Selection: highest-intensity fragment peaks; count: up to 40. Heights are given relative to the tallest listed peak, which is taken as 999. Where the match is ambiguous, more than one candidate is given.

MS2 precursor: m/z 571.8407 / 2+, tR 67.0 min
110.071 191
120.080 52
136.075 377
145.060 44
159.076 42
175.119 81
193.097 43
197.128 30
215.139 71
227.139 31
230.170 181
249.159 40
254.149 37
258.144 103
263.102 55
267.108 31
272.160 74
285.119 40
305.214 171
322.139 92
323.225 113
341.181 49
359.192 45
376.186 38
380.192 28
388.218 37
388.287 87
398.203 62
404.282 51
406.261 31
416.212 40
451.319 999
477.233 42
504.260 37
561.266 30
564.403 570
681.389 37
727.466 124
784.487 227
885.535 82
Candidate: SGLTGYIK(+304.21) - 99%
Modifications: a TMTpro tag on K8 | Elemental formula: C46[13C]7H88N10[15N]2O15 | Calculated mass: 1141.6668 Da | Precursor mass error: +0.1 ppm | Intensity explained: 73% | Bonds covered: 6 of 7 | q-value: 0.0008 | Protein match: Signal recognition particle subunit SRP68 (Srp68, Q8BMA6) | Species: Mus musculus | Neutral mass: 1141.667 Da
Peaks accounted for: 136.075 Y immonium; 145.060 b2; 159.076 internal TG; 197.128 internal LT-H2O; 215.139 internal LT; 254.149 internal GLT-H2O; 258.144 b3; 272.160 internal GLT; 305.214 whole tag; 322.139 internal TGY; 341.181 b4-H2O; 359.192 b4; 388.218 a5; 398.203 b5-H2O; 416.212 b5; 451.319 y1; 561.266 b6-H2O; 564.403 y2; 727.466 y3; 784.487 y4; 885.535 y5

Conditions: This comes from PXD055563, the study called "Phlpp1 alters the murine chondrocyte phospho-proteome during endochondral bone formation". Organism of origin: Mus musculus. Sample conditions: material: chondrocytes; extract: total protein (unenriched); fraction: 03. Protease: trypsin. The instrument was Orbitrap Fusion Lumos.